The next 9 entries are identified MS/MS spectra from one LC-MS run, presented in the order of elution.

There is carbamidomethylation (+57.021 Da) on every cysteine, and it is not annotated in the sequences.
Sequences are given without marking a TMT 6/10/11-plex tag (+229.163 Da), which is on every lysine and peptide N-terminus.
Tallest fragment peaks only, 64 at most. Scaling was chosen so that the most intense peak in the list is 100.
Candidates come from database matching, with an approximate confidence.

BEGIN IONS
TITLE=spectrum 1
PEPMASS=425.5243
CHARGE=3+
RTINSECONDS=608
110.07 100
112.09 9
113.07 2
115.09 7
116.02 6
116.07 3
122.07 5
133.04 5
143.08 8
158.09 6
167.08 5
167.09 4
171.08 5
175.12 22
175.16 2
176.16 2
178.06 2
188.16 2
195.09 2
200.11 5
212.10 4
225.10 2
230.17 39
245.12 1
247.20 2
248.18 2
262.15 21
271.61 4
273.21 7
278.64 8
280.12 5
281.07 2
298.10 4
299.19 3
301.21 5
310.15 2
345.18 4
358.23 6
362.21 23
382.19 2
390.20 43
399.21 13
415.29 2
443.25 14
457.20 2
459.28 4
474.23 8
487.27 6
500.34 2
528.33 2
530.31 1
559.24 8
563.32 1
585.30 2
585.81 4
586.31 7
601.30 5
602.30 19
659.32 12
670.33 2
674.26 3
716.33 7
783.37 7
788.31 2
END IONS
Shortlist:
1. CPNDCHSR	near certain
Bonds covered: 7 of 7; Protein: Tenascin (TNC, P24821)
Peak identities:
175.12 y1+
262.15 y2+
399.21 y3+
200.11 y3++
559.24 y4+
280.12 y4++
674.26 y5+
788.31 y6+
390.20 b1+
601.30 b3+
716.33 b4+
158.09 y1-NH3+
245.12 y2-NH3+
382.19 y3-NH3+
271.61 y4-NH3++
362.21 a1+
212.10 PN internal
225.10 HS internal
298.10 CH internal
110.07 Imm-H
112.09 Imm-R-NH3
133.04 Imm-C(cam)
230.17 cleaved tag

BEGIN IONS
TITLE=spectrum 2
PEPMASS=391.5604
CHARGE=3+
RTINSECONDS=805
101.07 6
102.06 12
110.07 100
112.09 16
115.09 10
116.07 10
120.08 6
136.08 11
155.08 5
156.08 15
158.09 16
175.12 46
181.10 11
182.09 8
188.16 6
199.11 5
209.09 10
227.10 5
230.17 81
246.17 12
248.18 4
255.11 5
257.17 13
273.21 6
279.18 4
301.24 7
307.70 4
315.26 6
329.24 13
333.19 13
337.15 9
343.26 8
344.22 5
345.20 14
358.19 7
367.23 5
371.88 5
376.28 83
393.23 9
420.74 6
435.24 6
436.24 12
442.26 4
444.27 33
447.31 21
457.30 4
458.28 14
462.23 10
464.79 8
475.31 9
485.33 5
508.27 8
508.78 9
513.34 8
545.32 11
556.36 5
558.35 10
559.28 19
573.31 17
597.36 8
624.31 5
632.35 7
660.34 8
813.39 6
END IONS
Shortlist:
1. IDRPEASR	near certain
Bonds covered: 6 of 7; Protein: von Willebrand factor (VWF, P04275)
Peak identities:
175.12 y1+
333.19 y3+
462.23 y4+
559.28 y5+
358.19 y6++
343.26 b1+
458.28 b2+
307.70 b3++
420.74 b5++
158.09 y1-NH3+
813.39 y7-NH3+
597.36 b3-NH3+
315.26 a1+
102.06 Imm-E
112.09 Imm-R-NH3
230.17 cleaved tag

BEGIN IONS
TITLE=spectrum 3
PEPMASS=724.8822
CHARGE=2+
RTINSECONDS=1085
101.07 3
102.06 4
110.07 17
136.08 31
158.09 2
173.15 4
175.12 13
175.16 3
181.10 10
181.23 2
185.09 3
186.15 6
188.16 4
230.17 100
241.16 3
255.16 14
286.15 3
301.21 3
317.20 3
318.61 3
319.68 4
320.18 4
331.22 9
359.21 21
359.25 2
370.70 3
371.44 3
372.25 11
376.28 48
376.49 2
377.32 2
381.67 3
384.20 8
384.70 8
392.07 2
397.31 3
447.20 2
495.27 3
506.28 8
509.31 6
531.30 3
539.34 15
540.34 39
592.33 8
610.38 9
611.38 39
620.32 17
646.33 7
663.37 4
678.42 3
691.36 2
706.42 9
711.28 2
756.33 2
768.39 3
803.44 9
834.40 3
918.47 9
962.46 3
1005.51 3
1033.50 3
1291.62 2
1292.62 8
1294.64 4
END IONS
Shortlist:
1. SVDDTSQAIQR	very likely
Bonds covered: 7 of 10; Protein: Collectin-12 (COLEC12, Q5KU26)
Peak identities:
175.12 y1+
803.44 y7+
918.47 y8+
317.20 b1+
531.30 b3+
646.33 b4+
834.40 b6+
962.46 b7+
1033.50 b8+
158.09 y1-NH3+
286.15 y2-NH3+
101.07 Imm-Q
230.17 cleaved tag

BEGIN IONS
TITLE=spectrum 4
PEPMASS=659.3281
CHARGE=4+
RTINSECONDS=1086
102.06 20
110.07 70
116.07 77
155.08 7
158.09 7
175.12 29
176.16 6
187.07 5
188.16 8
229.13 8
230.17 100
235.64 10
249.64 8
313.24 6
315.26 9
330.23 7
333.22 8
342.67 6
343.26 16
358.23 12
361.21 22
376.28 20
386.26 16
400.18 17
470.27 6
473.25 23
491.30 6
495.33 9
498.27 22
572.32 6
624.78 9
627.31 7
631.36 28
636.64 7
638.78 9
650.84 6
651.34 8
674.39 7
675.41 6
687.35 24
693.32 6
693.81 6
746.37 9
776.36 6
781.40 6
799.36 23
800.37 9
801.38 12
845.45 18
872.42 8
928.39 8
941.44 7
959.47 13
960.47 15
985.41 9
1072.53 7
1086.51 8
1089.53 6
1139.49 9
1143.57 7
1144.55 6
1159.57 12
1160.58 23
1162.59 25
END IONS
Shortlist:
1. MHEGDEGPGHHHKPGLGEGTP	near certain
Bonds covered: 10 of 20; Protein: Protein S100-A9 (S100A9, P06702)
Peak identities:
116.07 y1+
361.21 b1+
498.27 b2+
249.64 b2++
627.31 b3+
342.67 b4++
799.36 b5+
400.18 b5++
928.39 b6+
1139.49 b9+
638.78 b10++
636.64 b13+++
333.22 a1+
470.27 a2+
102.06 Imm-E
110.07 Imm-H
230.17 cleaved tag

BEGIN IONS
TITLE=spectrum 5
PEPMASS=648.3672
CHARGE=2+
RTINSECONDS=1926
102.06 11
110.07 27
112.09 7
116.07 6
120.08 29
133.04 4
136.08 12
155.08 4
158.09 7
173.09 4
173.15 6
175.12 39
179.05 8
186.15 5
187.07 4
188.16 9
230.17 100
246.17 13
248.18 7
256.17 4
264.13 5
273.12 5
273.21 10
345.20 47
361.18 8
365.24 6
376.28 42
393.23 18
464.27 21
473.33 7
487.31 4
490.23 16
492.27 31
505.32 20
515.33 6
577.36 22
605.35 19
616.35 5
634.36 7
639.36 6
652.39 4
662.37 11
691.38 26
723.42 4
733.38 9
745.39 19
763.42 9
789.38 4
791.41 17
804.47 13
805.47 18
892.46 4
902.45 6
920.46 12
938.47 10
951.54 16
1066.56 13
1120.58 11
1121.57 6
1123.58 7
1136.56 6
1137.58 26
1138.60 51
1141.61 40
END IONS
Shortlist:
1. DFLGEEK	near certain
Bonds covered: 6 of 6; Protein: Endoplasmic reticulum aminopeptidase 2 (ERAP2, Q6P179)
Peak identities:
376.28 y1+
505.32 y2+
634.36 y3+
691.38 y4+
804.47 y5+
951.54 y6+
345.20 b1+
492.27 b2+
605.35 b3+
662.37 b4+
791.41 b5+
920.46 b6+
487.31 y2-H2O+
616.35 y3-H2O+
902.45 b6-H2O+
464.27 a2+
577.36 a3+
763.42 a5+
639.36 p-H2O++
102.06 Imm-E
120.08 Imm-F
230.17 cleaved tag

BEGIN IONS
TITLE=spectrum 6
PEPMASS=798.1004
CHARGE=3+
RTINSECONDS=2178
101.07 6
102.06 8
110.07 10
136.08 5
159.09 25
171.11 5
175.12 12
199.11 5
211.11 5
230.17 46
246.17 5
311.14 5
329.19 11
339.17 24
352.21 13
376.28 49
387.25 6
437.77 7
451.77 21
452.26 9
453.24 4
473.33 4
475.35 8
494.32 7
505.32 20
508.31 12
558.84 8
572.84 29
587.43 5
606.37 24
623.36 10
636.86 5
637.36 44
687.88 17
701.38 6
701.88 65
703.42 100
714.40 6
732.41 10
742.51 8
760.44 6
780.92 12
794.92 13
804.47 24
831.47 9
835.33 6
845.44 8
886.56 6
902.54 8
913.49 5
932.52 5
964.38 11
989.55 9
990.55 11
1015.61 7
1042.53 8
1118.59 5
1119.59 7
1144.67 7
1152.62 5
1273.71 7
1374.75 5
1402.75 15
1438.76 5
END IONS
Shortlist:
1. KGEELEEEWTPTEK	near certain
Bonds covered: 12 of 13; Protein: Adipocyte enhancer-binding protein 1 (AEBP1, Q8IUX7)
Peak identities:
376.28 y1+
505.32 y2+
606.37 y3+
703.42 y4+
352.21 y4++
804.47 y5+
990.55 y6+
1119.59 y7+
587.43 b1+
387.25 b3++
902.54 b4+
451.77 b4++
1015.61 b5+
508.31 b5++
1144.67 b6+
572.84 b6++
1273.71 b7+
637.36 b7++
1402.75 b8+
701.88 b8++
794.92 b9++
845.44 b10++
1374.75 a8+
171.11 TP-CO internal
199.11 TP internal
102.06 Imm-E
159.09 Imm-W
230.17 cleaved tag

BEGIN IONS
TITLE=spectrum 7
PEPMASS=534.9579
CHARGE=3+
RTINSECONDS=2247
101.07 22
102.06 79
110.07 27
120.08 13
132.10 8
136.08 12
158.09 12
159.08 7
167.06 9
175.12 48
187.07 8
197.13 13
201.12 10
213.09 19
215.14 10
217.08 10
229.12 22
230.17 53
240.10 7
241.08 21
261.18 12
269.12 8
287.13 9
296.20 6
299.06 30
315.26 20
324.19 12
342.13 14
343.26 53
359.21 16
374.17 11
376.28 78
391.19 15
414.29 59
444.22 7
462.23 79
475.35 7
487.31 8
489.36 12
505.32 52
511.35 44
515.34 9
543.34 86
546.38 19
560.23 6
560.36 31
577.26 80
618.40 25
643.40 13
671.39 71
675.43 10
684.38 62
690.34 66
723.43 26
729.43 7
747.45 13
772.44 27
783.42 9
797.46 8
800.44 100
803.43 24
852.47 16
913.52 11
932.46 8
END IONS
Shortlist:
1. IAEQELLDASER	near certain
Bonds covered: 10 of 11
Peak identities:
175.12 y1+
391.19 y3+
462.23 y4+
577.26 y5+
690.34 y6+
803.43 y7+
932.46 y8+
343.26 b1+
414.29 b2+
543.34 b3+
671.39 b4+
800.44 b5+
913.52 b6+
158.09 y1-NH3+
287.13 y2-NH3+
374.17 y3-NH3+
444.22 y4-H2O+
560.23 y5-NH3+
783.42 b5-NH3+
315.26 a1+
515.34 a3+
643.40 a4+
772.44 a5+
159.08 AS internal
187.07 DA internal
201.12 LD-CO internal
217.08 SE internal
229.12 LD internal
101.07 Imm-Q
102.06 Imm-E
230.17 cleaved tag

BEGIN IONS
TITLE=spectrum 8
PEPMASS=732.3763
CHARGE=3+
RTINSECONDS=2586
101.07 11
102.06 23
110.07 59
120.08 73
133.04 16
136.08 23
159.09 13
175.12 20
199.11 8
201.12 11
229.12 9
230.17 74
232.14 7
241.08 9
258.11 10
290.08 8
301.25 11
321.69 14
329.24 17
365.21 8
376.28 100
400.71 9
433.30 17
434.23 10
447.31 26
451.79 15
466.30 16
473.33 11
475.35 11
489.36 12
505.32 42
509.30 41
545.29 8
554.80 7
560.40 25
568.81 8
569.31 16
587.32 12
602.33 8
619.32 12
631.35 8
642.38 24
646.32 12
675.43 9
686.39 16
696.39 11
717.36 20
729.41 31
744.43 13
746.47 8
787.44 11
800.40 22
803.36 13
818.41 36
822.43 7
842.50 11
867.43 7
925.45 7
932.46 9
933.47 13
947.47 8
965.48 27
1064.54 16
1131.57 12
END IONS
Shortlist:
1. EGETATFVCELSHEK	near certain
Bonds covered: 10 of 14; Protein: Titin (TTN, Q8WZ42)
Peak identities:
376.28 y1+
505.32 y2+
642.38 y3+
321.69 y3++
729.41 y4+
365.21 y4++
842.50 y5+
1131.57 y7+
646.32 b4+
717.36 b5+
818.41 b6+
965.48 b7+
1064.54 b8+
800.40 b6-H2O+
947.47 b7-H2O+
201.12 LS internal
290.08 CE internal
102.06 Imm-E
110.07 Imm-H
120.08 Imm-F
133.04 Imm-C(cam)
230.17 cleaved tag

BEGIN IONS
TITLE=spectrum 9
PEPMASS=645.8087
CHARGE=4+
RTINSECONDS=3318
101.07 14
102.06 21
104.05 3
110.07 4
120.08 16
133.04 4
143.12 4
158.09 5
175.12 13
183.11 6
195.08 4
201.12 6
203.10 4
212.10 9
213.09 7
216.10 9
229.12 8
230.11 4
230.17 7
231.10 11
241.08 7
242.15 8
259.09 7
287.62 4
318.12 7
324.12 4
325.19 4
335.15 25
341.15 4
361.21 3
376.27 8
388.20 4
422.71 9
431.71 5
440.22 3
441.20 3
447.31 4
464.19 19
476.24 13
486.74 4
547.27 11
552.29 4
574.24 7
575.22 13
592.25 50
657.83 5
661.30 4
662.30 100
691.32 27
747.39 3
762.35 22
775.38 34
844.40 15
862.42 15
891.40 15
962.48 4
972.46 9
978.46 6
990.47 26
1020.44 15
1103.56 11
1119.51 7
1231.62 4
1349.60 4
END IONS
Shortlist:
1. MDADLSQLQTEVEEAVQECR	near certain
Bonds covered: 18 of 19; Protein: Myosin-7 (MYH7, P12883)
Peak identities:
175.12 y1+
335.15 y2+
464.19 y3+
592.25 y4+
691.32 y5+
762.35 y6+
891.40 y7+
1020.44 y8+
1119.51 y9+
1349.60 y11+
361.21 b1+
476.24 b2+
547.27 b3+
662.30 b4+
775.38 b5+
862.42 b6+
990.47 b7+
1103.56 b8+
1231.62 b9+
158.09 y1-NH3+
318.12 y2-NH3+
574.24 y4-H2O+
575.22 y4-NH3+
287.62 y4-H2O++
844.40 b6-H2O+
972.46 b7-H2O+
747.39 a5+
962.48 a7+
183.11 LS-H2O internal
201.12 LS internal
203.10 TE-CO internal
212.10 QT-H2O internal
213.09 TE-H2O internal
216.10 SQ internal
229.12 DL internal
230.11 QT internal
231.10 TE internal
241.08 EE-H2O internal
242.15 QL internal
259.09 EE internal
101.07 Imm-Q
102.06 Imm-E
104.05 Imm-M
133.04 Imm-C(cam)
230.17 cleaved tag

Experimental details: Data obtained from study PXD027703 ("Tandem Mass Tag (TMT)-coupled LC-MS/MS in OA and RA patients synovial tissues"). The origin of the sample is Homo sapiens. Sample details: run type: fraction series; material: synovial tissue; mixed groups: rheumatoid arthritis pools and osteoarthritis pools; extract: high pH reversed-phase peptide fraction. Peptides were produced with trypsin as the protease. How were the spectra acquired? On Q Exactive, using HCD.